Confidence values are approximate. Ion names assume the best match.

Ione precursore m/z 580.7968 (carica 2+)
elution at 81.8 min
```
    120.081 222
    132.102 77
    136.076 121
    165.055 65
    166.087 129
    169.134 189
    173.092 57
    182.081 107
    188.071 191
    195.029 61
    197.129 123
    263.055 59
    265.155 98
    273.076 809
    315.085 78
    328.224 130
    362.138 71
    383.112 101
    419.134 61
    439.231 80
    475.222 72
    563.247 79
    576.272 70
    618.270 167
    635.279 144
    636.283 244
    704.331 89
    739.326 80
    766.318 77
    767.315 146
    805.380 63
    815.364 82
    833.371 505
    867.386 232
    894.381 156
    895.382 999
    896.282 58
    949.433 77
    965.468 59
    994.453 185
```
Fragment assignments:
  132.102 y1+
  328.224 y3+
  362.138 b3+
  475.222 b4+
  576.272 b5+
  704.331 b6+
  805.380 a7+
  815.364 b7-H2O+
  833.371 b7+
Proposed peptide: M[+15.9949]VDITQEPVL
Match confidence: 99%
Alternatives: n/a
Molecular formula: C50H85N11O18S; Theoretical neutral mass: 1159.5795 Da; Precursor error: -0.4 ppm; Share of listed intensity explained: 18%; Bonds covered: 6 of 9; Neutral mass: 1159.579 Da

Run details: Sample: Homo sapiens. No digest: the peptides were measured without adding a protease. Source instrument: Orbitrap Ascend.